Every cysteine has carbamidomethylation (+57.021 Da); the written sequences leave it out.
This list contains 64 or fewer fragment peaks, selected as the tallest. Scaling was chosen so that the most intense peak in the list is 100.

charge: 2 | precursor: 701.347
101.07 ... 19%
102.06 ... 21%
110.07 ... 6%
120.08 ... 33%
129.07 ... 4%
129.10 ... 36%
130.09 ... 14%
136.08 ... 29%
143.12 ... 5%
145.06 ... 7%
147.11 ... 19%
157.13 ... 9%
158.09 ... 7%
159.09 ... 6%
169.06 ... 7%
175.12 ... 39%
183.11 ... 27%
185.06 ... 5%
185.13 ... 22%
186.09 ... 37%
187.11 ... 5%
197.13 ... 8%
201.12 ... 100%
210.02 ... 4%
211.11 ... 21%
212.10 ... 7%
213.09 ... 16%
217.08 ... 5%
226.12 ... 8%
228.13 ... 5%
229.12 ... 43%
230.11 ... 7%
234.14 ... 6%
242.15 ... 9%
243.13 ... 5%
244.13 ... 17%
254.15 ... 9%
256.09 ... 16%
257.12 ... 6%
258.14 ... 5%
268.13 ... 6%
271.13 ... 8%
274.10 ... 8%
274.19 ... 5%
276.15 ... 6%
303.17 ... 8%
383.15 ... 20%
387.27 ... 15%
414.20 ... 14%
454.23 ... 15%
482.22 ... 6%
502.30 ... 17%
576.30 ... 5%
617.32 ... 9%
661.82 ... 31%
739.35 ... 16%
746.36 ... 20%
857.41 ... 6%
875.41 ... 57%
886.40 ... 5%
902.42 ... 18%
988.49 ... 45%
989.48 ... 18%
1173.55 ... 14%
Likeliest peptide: DLGQIEEN(+0.98)DLVR (prob. 0.99)
PTMs: deamidation on N8 | Elemental formula: C58H96N16O24 | Calculated monoisotopic mass: 1400.6783 Da | Cleavages seen: 9 of 11 | Protein: Disco-interacting protein 2 homolog B (DIP2B, Q9P265) | Protein positions: 975-986 | Organism: Homo sapiens | Precursor neutral mass: 1400.679 Da
Assignments:
mz,ion
175.12,y1+ +R
274.19,y2+ +V
387.27,y3+ +L
502.30,y4+ +D
617.32,y5+ +N(+0.98)
746.36,y6+ +E
875.41,y7+ +E
988.49,y8+ +I
1173.55,y10+ +GQ
229.12,b2+ +DL
414.20,b4+ +GQ
158.09,y1-NH3+
857.41,y7-H2O+
211.11,b2-H2O+
268.13,b3-H2O+
201.12,a2+
258.14,a3+
186.09,int(GQ)
242.15,int(QI)
243.13,int(IE)
101.07,Q immonium
102.06,E immonium

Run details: The biological source of the sample is Homo sapiens. Sample conditions: run type: fraction series; material: post-mortem brain tissue; clinical group: dementia; fraction: ERLIC fraction 17. The protease here was trypsin. The fragmentation method was HCD.